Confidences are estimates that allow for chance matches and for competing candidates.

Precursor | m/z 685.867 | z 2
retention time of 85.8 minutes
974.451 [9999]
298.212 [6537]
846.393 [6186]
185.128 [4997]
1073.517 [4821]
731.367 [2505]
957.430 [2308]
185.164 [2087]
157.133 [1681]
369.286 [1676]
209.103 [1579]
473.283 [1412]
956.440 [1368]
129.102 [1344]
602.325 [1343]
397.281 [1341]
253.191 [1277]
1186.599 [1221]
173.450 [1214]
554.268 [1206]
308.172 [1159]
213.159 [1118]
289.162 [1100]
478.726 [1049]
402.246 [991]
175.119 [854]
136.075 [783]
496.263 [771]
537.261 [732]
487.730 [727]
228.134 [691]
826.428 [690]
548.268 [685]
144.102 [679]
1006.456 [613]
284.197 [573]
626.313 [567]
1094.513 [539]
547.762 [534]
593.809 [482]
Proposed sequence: LALVQDEEALNR 0.99
Bond coverage: 10 of 11; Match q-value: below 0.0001
Explained peaks: y8 = 974.451 | b3 = 298.212 | y7 = 846.393 | b2 = 185.128 | y9 = 1073.517 | y6 = 731.367 | y8-NH3 = 957.430 | int(LV-CO) = 185.164 | a2 = 157.133 | a4 = 369.286 | y4 = 473.283 | y8-H2O = 956.440 | y5 = 602.325 | b4 = 397.281 | y10 = 1186.599 | int(LV) = 213.159 | y2 = 289.162 | y8-H2O 2+ = 478.726 | y3 = 402.246 | y1 = 175.119 | y9 2+ = 537.261 | y8 2+ = 487.730 | int(VQ) = 228.134 | int(ALV) = 284.197 | y10 2+ = 593.809

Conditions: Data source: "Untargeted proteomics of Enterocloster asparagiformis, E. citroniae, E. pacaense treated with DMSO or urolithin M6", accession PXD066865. Digestion was done with trypsin. Source instrument: Orbitrap Fusion.